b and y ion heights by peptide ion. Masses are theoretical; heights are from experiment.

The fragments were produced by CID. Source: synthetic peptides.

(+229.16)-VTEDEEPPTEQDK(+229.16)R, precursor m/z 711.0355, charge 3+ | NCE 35
266.692	34	y2++
324.206	1	y3++
329.239	5	b1
388.235	6	y4++
430.286	2	b2
452.756	1	y5++
503.280	1	y6++
532.377	16	y2
551.806	5	y7++
559.329	6	b3
600.333	100	y8++
647.404	2	y3
664.854	12	y9++
674.356	30	b4
729.375	29	y10++
775.462	2	y4
786.889	8	y11++
803.398	13	b5
851.410	2	y12++
901.934	21	y13++
904.505	7	y5
932.441	63	b6
978.994	7	b13++
1102.605	2	y7
1199.658	3	y8
1356.637	3	b10
1599.722	11	b12

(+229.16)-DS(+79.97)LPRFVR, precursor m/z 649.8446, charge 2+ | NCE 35
274.187	1	y2
345.197	100	b1
421.256	4	y3
477.750	4	y7++
512.195	3	b2
513.255	4	b6++
562.789	3	b7++
625.280	5	b3
674.410	14	y5
787.494	10	y6
878.433	1	b5
954.492	67	y7
1025.502	2	b6
1124.570	6	b7

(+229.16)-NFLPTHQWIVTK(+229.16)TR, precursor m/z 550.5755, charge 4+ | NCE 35
175.119	1	y1
344.213	4	b1
367.740	4	y4++
417.274	7	y5++
466.612	40	y9+++
470.266	12	b6++
473.816	28	y6++
491.282	32	b2
500.295	2	y10+++
532.646	30	y11+++
534.295	34	b7++
566.856	88	y7++
604.366	39	b3
619.363	2	y13+++
627.335	8	b8++
630.885	100	y8++
633.424	3	y3
642.045	1	b12+++
675.728	8	b13+++
683.877	4	b9++
699.414	31	y9++
701.418	2	b4
733.411	3	b10++
734.472	2	y4
749.938	15	y10++
798.465	50	y11++
802.466	21	b5
833.541	3	y5
939.525	3	b6
946.625	2	y6

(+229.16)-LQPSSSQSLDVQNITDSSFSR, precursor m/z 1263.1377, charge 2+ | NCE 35
409.219	2	y3
471.313	44	b2
496.251	4	y4
568.366	2	b3
583.283	100	y5
627.310	3	y11++
655.398	7	b4
684.823	2	y12++
698.310	9	y6
742.430	8	b5
799.358	20	y7
829.462	8	b6
912.442	13	y8
957.520	16	b7
1026.485	24	y9
1027.985	19	y19++
1044.552	14	b8
1154.544	16	y10
1157.636	15	b9
1253.612	18	y11
1272.663	67	b10
1368.639	21	y12
1371.732	19	b11
1481.723	8	y13
1499.790	12	b12
1568.755	12	y14
1613.833	8	b13
1696.814	2	y15
1726.917	8	b14
1783.846	6	y16
1827.965	3	b15
1870.878	4	y17
1942.992	26	b16
1957.910	2	y18

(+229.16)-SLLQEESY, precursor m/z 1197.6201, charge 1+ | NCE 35
430.286	16	b2
543.370	28	b3
671.429	42	b4
800.472	58	b5
881.425	1	y7
929.514	100	b6
1016.546	79	b7

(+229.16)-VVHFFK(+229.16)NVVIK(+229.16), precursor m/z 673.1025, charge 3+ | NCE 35
329.239	34	b1
376.276	57	y1
401.273	2	y5++
428.307	28	b2
430.255	3	b5++
489.360	44	y2
565.366	23	b3
579.902	29	y6++
588.428	52	y3
608.884	29	b6++
653.437	34	y7++
665.905	33	b7++
687.497	13	y4
712.434	13	b4
715.440	37	b8++
726.971	58	y8++
764.974	41	b9++
795.500	76	y9++
801.540	24	y5
821.516	35	b10++
845.034	100	y10++
859.503	11	b5
1158.797	3	y6
1216.761	2	b6
1305.866	2	y7
1528.940	1	b9

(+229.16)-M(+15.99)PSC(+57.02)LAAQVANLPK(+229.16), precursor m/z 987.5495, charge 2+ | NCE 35
376.276	12	y1
377.206	11	b1
473.328	100	y2
474.258	17	b2
561.290	2	b3
570.851	3	y9++
586.413	14	y3
700.456	17	y4
721.321	4	b4
771.493	32	y5
799.450	7	y13++
834.405	7	b5
870.561	17	y6
905.442	11	b6
976.479	3	b7
998.620	8	y7
1069.657	16	y8
1104.538	12	b8
1140.694	21	y9
1203.606	12	b9
1253.778	6	y10
1274.643	9	b10
1388.686	11	b11
1413.809	3	y11
1500.841	3	y12
1501.770	29	b12
1597.893	26	y13
1598.823	18	b13

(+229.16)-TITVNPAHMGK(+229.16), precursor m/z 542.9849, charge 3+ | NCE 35
331.218	3	b1
351.202	73	y4++
376.276	14	y1
386.720	2	y5++
433.297	100	y2
435.247	34	y6++
444.302	8	b2
492.268	8	y7++
532.309	75	b8++
545.350	2	b3
564.338	87	y3
592.326	4	y9++
597.829	23	b9++
626.339	13	b10++
644.418	14	b4
648.868	4	y10++
701.397	55	y4
758.461	69	b5
772.434	5	y5
855.514	3	b6
869.486	3	y6
926.551	66	b7

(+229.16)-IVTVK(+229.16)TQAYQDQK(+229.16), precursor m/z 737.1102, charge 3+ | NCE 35
343.254	22	b1
376.276	23	y1
442.323	8	b2
491.264	1	y6++
500.352	17	b5++
504.334	52	y2
543.370	3	b3
550.876	15	b6++
555.293	2	y7++
605.817	5	y8++
614.905	30	b7++
619.361	9	y3
642.439	8	b4
650.424	39	b8++
731.955	3	b9++
747.420	10	y4
784.446	13	y9++
795.985	18	b10++
833.980	4	y10++
853.498	100	b11++
884.504	19	y11++
910.483	11	y5
917.527	12	b12++
934.038	53	y12++
981.520	18	y6
999.697	4	b5
1109.579	3	y7
1210.627	7	y8
1299.840	22	b8

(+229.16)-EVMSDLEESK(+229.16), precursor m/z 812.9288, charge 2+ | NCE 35
359.213	30	b1
376.276	11	y1
458.281	28	b2
463.308	38	y2
584.292	1	y8++
589.322	20	b3
592.350	29	y3
676.354	12	b4
721.393	18	y4
791.381	100	b5
834.477	81	y5
904.465	15	b6
949.504	16	y6
1033.507	31	b7
1036.536	43	y7
1162.550	36	b8
1167.576	40	y8
1249.582	10	b9
1266.645	37	y9

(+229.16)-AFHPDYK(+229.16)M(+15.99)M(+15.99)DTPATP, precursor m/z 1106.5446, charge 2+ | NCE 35
448.276	14	b2
486.256	7	y5
585.335	39	b3
659.371	3	b7++
732.889	5	b8++
797.414	58	b5
806.407	4	b9++
814.381	3	y12++
863.920	77	b10++
882.910	41	y13++
914.444	32	b11++
956.445	4	y14++
960.478	4	b6
962.971	7	b12++
998.489	46	b13++
1049.013	100	b14++
1317.736	5	b7
1415.675	16	y10
1530.702	1	y11
1627.755	14	y12
1726.833	7	b10
1764.813	4	y13
1827.881	3	b11